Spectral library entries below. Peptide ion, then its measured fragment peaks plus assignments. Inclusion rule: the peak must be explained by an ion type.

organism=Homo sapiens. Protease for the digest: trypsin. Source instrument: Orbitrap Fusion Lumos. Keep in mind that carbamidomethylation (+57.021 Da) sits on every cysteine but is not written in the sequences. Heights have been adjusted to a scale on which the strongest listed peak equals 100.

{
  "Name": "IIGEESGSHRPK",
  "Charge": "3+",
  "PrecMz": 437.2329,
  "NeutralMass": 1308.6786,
  "mz": [102.055, 110.071, 129.103, 130.086, 147.113, 159.077, 187.072, 199.181, 226.155, 227.175, 244.166, 316.114, 384.709, 400.268, 440.225, 449.229, 504.746, 513.751, 533.260, 537.325, 542.263, 589.800, 590.302, 598.806, 624.356, 681.380, 768.413, 897.455, 1083.524],
  "height": [6, 11, 21, 6, 6, 23, 35, 73, 7, 11, 12, 8, 20, 13, 16, 15, 10, 11, 16, 12, 100, 4, 5, 33, 9, 32, 45, 20, 6],
  "assignment": ["Imm-E", "Imm-H", "y1-H2O+", "y1-NH3+", "y1+", "internal-GE-CO", "internal-GE", "a2+", "y2-H2O+", "b2+", "y2+", "internal-GEE", "y7++", "y3+", "y8-H2O++", "y8++", "y9-H2O++", "y9++", "y10-H2O++", "y4+", "y10++", "y11-H2O++", "y11-H2O++ M+1", "y11++", "y5+", "y6+", "y7+", "y8+", "y10+"]
}
Posterior probability: 99%

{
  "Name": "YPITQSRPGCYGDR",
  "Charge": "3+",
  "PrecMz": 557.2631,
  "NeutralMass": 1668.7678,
  "mz": [136.076, 175.119, 183.149, 211.144, 215.139, 230.114, 233.129, 261.124, 273.119, 312.191, 374.206, 412.671, 473.246, 490.721, 502.909, 503.243, 534.240, 589.757, 598.268, 639.787, 648.792, 696.331, 696.829, 705.334, 745.352, 753.861, 824.338, 1050.445, 1279.554],
  "height": [25, 13, 28, 8, 1, 2, 11, 8, 1, 2, 1, 3, 2, 1, 26, 28, 8, 3, 17, 3, 100, 3, 4, 67, 2, 40, 9, 2, 1],
  "assignment": ["Imm-Y", "y1+", "internal-PI-CO", "internal-PI", "internal-IT", "internal-TQ", "a2+", "b2+", "y2-NH3+", "internal-PIT", "b3+", "y7++", "internal-TQSR", "y8++", "y13+++", "y13+++ M+1", "y9++", "y10-NH3++", "y10++", "y11-H2O++", "y11++", "y12-H2O++", "y12-H2O++ M+1", "y12++", "y13-NH3++", "y13++", "y7+", "y9-NH3+", "y11-NH3+"]
}
Posterior probability: 99%

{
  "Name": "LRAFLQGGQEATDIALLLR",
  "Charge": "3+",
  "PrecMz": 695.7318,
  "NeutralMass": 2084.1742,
  "mz": [175.119, 288.202, 393.735, 401.285, 488.299, 514.372, 585.410, 601.384, 698.491, 729.443, 813.522, 843.488, 1114.649],
  "height": [25, 20, 13, 24, 24, 27, 100, 37, 63, 54, 45, 24, 59],
  "assignment": ["y1+", "y2+", "b7++", "y3+", "b4+", "y4+", "y5+", "b5+", "y6+", "b6+", "y7+", "b8+", "y10+"]
}
Posterior probability: 99%

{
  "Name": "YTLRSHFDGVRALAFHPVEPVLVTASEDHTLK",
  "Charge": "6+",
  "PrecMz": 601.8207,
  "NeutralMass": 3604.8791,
  "mz": [110.072, 120.081, 129.102, 136.076, 145.097, 147.113, 169.134, 173.092, 173.129, 183.113, 197.129, 201.123, 237.123, 310.213, 326.171, 361.245, 379.701, 415.207, 423.225, 450.724, 498.304, 501.249, 522.294, 578.979, 607.322, 613.332, 624.661, 624.996, 635.380, 690.035, 733.050, 742.375, 765.400, 798.423, 798.757, 829.406, 836.117, 836.452, 867.959, 900.444, 936.490, 983.486, 1001.491, 1020.490, 1034.549, 1099.069, 1100.567],
  "height": [26, 8, 7, 30, 9, 11, 21, 7, 4, 6, 17, 4, 6, 10, 17, 6, 7, 13, 9, 13, 12, 14, 9, 8, 5, 11, 19, 24, 6, 16, 95, 12, 47, 61, 100, 42, 18, 40, 52, 28, 46, 6, 36, 10, 5, 7, 11],
  "assignment": ["Imm-H", "Imm-F", "y1-H2O+", "Imm-Y", "internal-TA-CO", "y1+", "internal-PV-CO", "internal-TA", "internal-VT-CO", "internal-VT-H2O", "internal-PV", "internal-VT", "a2+", "internal-PVL", "internal-PVE", "y3+", "b6++", "y7++", "internal-PVEP", "y8++", "y4+", "y9++", "internal-PVEPV", "b15+++", "y11++", "y5+", "b16+++", "b16+++ M+1", "internal-PVEPVL", "b18+++", "b19+++", "y6+", "b20+++", "b21+++", "b21+++ M+1", "y7+", "b22+++", "b22+++ M+1", "b15++", "y8+", "b16++", "y9-H2O+", "y9+", "b8+", "b18++", "b19++", "y10+"]
}
Posterior probability: 99%

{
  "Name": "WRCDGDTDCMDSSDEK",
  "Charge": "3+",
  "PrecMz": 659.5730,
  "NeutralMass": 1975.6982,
  "mz": [104.053, 129.102, 130.086, 133.043, 147.113, 159.092, 203.066, 217.082, 258.145, 276.065, 276.156, 326.161, 343.188, 387.138, 391.183, 405.124, 407.107, 437.170, 446.175, 478.217, 486.174, 494.684, 503.689, 565.247, 618.247, 662.263, 675.265, 680.274, 790.295, 811.315, 873.331, 891.342, 953.333, 971.345, 988.357, 1006.371, 1086.367, 1166.399],
  "height": [8, 7, 6, 30, 7, 20, 7, 14, 27, 17, 47, 12, 13, 20, 17, 9, 10, 13, 9, 19, 14, 12, 22, 59, 28, 10, 17, 100, 75, 67, 10, 14, 8, 43, 14, 70, 15, 10],
  "assignment": ["Imm-M", "y1-H2O+", "y1-NH3+", "Imm-C(cam)", "y1+", "Imm-W", "internal-DS", "internal-DT", "y2-H2O+", "internal-CD", "y2+", "b2-NH3+", "b2+", "b6-NH3++", "y3+", "internal-DSSD", "internal-DCM", "b7-H2O++", "b7++", "y4+", "y8++", "b8-H2O++", "b8++", "y5+", "b4+", "y6-H2O+", "b5+", "y6+", "b6+", "y7+", "b7-H2O+", "b7+", "y8-H2O+", "y8+", "b8-H2O+", "b8+", "y9+", "b9+"]
}
Posterior probability: 99%